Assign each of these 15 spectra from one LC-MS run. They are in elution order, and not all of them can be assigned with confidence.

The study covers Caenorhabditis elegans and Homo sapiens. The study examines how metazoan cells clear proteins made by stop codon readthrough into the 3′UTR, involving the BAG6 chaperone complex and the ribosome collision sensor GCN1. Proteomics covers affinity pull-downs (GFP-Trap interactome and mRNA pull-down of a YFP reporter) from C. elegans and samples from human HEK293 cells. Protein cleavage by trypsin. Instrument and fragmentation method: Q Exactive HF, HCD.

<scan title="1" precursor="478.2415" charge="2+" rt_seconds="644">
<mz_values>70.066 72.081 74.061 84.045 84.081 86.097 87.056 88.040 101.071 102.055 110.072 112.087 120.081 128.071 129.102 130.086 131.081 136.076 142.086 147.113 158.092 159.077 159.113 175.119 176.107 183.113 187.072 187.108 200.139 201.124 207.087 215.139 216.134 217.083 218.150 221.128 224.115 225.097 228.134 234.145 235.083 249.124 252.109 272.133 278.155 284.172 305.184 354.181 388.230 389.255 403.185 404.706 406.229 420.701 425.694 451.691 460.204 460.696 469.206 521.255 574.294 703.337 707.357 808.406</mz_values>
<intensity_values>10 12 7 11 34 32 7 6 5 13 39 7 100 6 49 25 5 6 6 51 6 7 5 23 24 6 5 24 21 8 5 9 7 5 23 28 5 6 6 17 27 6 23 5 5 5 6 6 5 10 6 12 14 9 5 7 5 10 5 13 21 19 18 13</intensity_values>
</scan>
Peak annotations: none
Peptide call: no peptide assigned

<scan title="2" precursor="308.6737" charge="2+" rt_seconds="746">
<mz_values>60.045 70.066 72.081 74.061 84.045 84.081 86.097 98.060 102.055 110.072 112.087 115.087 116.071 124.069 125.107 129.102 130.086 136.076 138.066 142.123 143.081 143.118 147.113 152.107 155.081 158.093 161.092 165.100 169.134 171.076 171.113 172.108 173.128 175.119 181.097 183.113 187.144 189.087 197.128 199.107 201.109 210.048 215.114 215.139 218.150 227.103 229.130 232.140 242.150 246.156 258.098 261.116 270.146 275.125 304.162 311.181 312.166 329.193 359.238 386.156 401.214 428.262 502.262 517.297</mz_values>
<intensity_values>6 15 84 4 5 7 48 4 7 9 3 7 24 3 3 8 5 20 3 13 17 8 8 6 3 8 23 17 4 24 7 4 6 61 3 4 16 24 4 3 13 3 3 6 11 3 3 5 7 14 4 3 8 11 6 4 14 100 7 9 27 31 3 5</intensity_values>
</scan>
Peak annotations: none
Peptide call: unidentified

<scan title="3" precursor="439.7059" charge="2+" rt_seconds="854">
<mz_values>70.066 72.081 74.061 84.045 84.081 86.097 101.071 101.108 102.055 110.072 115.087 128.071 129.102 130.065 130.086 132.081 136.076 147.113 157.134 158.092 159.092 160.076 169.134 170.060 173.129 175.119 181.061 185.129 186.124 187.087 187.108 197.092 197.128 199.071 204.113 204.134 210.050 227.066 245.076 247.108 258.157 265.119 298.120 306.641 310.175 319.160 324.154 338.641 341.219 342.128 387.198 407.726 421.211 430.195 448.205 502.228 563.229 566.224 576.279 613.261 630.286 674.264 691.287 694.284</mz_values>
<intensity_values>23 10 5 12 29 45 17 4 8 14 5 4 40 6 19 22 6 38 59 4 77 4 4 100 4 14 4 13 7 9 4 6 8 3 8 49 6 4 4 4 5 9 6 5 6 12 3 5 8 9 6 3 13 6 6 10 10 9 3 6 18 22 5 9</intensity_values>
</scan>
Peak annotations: {"y1 +R": 175.12, "y4 +DEM[Oxidation]": 566.22, "y5 +Q": 694.28, "b2 +AL": 185.13, "y1-NH3": 158.09, "y2-CH4SO": 258.16, "y3-CH4SO": 387.20, "y4-CH4SO": 502.23, "y5-CH4SO": 630.29, "y5-H2O++": 338.64, "a2": 157.13, "Imm-E-H2O": 84.05, "Imm-L/I": 86.10, "Imm-Q": 101.07, "Imm-E": 102.06}
Peptide call: ALQDEM[Oxidation]R, outside chance

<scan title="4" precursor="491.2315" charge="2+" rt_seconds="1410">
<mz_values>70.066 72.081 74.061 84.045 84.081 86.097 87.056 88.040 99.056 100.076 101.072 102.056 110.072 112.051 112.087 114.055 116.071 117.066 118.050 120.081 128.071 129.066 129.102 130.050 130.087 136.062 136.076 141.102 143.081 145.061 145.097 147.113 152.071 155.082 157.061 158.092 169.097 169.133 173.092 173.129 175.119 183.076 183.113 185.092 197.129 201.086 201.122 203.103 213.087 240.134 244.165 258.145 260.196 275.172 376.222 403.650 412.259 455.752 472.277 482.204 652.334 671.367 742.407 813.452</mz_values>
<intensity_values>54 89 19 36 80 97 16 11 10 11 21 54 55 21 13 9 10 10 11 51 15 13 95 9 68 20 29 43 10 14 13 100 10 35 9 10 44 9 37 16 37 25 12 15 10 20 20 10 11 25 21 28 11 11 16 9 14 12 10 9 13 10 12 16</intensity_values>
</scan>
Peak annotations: {"y1 +K": 147.11, "y2 +Q": 275.17, "y3 +T": 376.22, "y5 +FE": 652.33, "b2 +EA": 201.09, "y1-H2O": 129.10, "y1-NH3": 130.09, "y2-NH3": 258.15, "b2-H2O": 183.08, "a1": 102.06, "a2": 173.09, "Imm-T": 74.06, "Imm-E-H2O": 84.05, "Imm-K-NH3": 84.08, "Imm-Q": 101.07, "Imm-F": 120.08}
Peptide call: EAEFETQK, probable

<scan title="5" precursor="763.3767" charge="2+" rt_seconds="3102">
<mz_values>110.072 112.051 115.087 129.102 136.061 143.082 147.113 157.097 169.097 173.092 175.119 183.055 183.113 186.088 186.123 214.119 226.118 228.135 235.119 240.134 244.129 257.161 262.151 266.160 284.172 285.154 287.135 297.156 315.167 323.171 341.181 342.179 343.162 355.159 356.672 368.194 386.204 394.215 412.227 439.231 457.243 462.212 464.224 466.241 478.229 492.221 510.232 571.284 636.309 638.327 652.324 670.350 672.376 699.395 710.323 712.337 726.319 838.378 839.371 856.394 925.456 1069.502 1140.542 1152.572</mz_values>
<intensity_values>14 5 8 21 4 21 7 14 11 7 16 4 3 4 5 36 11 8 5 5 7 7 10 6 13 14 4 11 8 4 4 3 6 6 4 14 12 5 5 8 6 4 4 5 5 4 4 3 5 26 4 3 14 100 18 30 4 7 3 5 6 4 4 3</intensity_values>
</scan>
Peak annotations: none
Peptide call: no peptide assigned

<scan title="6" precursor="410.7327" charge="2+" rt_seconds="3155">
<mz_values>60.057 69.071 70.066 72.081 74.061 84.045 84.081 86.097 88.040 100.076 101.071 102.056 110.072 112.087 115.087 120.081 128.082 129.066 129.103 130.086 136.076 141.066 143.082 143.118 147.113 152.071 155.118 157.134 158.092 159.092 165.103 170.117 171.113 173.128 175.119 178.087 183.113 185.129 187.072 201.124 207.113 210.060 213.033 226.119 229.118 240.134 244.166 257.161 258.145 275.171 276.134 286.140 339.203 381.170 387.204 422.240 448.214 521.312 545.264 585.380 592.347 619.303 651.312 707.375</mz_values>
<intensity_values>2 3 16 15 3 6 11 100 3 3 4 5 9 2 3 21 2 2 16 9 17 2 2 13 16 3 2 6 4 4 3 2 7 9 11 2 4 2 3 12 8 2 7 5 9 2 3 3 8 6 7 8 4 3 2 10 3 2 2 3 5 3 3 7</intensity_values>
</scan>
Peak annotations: {"y1 +K": 147.11, "y2 +Q": 275.17, "y3 +F": 422.24, "y4 +V": 521.31, "y5 +A": 592.35, "y6 +D": 707.38, "b2 +ID": 229.12, "y1-H2O": 129.10, "y1-NH3": 130.09, "y2-H2O": 257.16, "y2-NH3": 258.15, "a2": 201.12, "int(AV-CO)": 143.12, "int(AV)": 171.11, "int(DA)": 187.07, "int(FQ)": 276.13, "int(DAV)": 286.14, "Imm-V": 72.08, "Imm-Q-NH3": 84.05, "Imm-K-NH3": 84.08, "Imm-L/I": 86.10, "Imm-D": 88.04, "Imm-Q": 101.07, "Imm-F": 120.08}
Peptide call: IDAVFQK, probable

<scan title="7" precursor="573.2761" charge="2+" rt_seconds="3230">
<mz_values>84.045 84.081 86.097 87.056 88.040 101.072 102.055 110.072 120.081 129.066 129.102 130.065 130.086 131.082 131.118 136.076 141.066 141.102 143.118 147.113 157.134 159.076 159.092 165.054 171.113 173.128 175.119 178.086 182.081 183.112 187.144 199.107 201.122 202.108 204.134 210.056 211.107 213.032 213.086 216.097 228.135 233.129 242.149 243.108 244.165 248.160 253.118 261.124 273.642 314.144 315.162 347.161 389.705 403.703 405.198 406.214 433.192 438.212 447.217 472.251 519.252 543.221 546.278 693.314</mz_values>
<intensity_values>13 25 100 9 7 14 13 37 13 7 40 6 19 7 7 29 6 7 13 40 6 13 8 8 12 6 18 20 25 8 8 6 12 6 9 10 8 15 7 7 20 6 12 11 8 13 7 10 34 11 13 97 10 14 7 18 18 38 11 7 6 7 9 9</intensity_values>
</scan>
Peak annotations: {"y1 +Y": 182.08, "y2 +A": 253.12, "b4": 433.19, "b5 +L": 546.28, "b5++": 273.64, "b6 +M[Oxidation]": 693.31, "b6++": 347.16, "b7++ +L": 403.70, "b8++ +S": 447.22, "b8-H2O++": 438.21, "a4": 405.20, "int(SA-CO)": 131.08, "int(SA-H2O)": 141.07, "int(SA)": 159.08, "int(LS-CO)": 173.13, "int(LS-H2O)": 183.11, "int(LS)": 201.12, "int(LM[Oxidation]-CO)": 233.13, "int(LM[Oxidation])": 261.12, "Imm-L/I": 86.10, "Imm-H": 110.07, "Imm-Y": 136.08}
Peptide call: HSAHLM[Oxidation]LSAY, favoured

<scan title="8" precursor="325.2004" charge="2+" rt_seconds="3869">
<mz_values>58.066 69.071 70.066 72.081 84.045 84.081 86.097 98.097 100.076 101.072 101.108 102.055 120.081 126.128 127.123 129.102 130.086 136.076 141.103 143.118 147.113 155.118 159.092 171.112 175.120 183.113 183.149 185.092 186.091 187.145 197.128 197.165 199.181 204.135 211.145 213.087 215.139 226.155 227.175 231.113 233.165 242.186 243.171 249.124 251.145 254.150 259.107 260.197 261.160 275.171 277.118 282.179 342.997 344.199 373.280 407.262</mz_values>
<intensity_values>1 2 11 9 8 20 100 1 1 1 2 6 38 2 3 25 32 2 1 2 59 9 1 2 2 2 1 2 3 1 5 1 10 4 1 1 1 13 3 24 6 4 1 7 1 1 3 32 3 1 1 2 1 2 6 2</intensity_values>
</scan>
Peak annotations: none
Peptide call: no peptide assigned

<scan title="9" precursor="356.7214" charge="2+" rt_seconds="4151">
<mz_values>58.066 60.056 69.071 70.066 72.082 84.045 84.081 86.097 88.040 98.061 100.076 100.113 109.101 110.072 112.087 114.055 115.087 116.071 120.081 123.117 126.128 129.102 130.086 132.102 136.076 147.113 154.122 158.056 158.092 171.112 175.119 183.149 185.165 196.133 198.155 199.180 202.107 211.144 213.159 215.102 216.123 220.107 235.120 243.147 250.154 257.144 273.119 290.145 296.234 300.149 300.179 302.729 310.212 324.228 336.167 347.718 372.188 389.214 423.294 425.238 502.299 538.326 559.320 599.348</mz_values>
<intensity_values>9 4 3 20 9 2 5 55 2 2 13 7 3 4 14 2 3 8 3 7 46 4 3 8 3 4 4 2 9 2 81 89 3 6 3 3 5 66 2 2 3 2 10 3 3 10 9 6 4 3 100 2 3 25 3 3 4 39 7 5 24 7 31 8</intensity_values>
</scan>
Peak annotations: none
Peptide call: not identified

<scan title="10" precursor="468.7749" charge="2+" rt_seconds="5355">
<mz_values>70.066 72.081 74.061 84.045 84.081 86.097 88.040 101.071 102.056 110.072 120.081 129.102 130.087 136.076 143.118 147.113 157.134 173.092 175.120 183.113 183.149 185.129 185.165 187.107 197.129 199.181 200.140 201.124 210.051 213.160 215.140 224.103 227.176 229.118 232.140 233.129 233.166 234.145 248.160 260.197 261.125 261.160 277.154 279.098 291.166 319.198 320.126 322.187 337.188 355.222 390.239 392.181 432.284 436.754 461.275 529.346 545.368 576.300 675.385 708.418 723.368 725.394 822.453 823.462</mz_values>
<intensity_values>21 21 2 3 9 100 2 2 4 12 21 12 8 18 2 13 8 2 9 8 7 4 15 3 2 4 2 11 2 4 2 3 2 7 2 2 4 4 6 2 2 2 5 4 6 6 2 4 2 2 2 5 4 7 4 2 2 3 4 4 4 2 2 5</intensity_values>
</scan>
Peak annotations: {"y1 +K": 147.11, "y2 +T": 248.16, "y3 +A": 319.20, "y4 +L": 432.28, "y5 +L": 545.37, "y6 +Y": 708.42, "y7 +D": 823.46, "b2 +LD": 229.12, "b3 +Y": 392.18, "y1-H2O": 129.10, "y1-NH3": 130.09, "a2": 201.12, "int(LA-CO)": 157.13, "int(AT)": 173.09, "int(LA)": 185.13, "int(LL-CO)": 199.18, "int(LL)": 227.18, "int(YL)": 277.15, "int(DY)": 279.10, "int(YLL)": 390.24, "int(YLLA)": 461.28, "Imm-T": 74.06, "Imm-K-NH3": 84.08, "Imm-L/I": 86.10, "Imm-D": 88.04, "Imm-Y": 136.08}
Peptide call: LDYLLATK, secure

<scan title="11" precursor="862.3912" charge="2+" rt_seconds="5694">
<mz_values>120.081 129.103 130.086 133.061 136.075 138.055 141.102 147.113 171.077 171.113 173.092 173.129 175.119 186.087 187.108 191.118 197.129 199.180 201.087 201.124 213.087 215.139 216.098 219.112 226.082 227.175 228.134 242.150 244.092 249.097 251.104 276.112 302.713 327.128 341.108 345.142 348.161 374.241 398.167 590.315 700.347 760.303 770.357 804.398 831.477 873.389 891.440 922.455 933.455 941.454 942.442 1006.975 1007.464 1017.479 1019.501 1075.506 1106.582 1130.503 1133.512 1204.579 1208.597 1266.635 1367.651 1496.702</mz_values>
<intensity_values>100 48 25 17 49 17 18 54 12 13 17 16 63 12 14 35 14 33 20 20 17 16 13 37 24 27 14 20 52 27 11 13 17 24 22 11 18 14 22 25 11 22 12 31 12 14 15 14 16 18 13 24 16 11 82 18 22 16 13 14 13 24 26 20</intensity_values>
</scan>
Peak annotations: none
Peptide call: unassigned

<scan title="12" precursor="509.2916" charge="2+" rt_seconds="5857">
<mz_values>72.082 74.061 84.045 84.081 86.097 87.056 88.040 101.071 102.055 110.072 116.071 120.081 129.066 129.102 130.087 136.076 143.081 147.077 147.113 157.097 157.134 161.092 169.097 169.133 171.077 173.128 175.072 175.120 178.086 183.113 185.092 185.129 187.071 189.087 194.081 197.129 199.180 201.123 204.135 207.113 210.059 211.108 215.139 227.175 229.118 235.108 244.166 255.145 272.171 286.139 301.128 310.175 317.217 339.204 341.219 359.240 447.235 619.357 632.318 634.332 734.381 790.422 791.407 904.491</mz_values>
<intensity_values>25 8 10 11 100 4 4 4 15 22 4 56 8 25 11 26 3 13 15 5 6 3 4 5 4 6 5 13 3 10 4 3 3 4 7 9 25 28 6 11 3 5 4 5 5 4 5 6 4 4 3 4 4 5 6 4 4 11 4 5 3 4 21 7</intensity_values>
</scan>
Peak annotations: {"y1 +R": 175.12, "y2 +P": 272.17, "y5 +AYL": 619.36, "y6 +D": 734.38, "y7 +G": 791.41, "y8 +L": 904.49, "b2 +IL": 227.18, "y2-NH3": 255.15, "a2": 199.18, "int(LGD)": 286.14, "Imm-L/I": 86.10, "Imm-D": 88.04, "Imm-Y": 136.08}
Peptide call: ILGDAYLPR, probable

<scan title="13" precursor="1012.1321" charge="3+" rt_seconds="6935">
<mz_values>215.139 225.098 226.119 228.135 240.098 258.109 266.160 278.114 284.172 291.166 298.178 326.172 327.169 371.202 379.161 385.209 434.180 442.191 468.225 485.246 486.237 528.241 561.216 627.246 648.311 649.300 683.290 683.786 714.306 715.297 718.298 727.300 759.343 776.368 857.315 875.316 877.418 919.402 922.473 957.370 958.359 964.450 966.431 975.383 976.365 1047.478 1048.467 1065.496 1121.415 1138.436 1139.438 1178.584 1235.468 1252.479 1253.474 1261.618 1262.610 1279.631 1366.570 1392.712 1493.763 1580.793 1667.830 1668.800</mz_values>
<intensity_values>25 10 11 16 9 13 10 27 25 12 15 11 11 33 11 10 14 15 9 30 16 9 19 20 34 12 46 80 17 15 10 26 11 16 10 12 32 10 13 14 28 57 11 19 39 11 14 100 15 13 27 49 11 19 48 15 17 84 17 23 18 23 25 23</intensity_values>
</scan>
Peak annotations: none
Peptide call: none found

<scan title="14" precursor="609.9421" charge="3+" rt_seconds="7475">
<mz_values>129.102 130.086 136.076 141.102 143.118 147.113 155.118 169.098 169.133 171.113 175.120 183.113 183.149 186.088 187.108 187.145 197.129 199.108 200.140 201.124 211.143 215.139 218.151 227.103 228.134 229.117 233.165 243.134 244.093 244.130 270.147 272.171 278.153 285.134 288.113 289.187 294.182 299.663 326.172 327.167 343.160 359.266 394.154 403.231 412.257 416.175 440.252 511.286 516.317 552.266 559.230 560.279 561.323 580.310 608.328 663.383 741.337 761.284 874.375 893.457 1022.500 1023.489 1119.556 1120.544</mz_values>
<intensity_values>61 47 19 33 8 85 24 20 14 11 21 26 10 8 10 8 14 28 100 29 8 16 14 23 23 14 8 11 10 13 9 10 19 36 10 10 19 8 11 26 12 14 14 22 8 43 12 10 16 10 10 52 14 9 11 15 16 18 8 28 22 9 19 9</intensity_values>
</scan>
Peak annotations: none
Peptide call: no reliable match

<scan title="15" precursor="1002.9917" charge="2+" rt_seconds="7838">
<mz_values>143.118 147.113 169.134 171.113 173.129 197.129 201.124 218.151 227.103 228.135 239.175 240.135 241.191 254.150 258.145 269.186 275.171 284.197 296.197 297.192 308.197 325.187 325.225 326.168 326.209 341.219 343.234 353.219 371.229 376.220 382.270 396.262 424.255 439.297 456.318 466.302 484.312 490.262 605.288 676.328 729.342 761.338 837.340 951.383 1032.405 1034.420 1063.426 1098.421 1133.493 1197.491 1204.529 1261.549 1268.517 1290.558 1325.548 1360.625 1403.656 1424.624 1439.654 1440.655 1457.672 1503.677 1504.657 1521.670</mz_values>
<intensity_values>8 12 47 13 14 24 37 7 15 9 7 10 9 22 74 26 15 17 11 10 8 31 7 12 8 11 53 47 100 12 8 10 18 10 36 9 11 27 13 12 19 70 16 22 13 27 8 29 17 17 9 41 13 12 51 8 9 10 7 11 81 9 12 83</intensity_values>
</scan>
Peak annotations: none
Peptide call: unidentified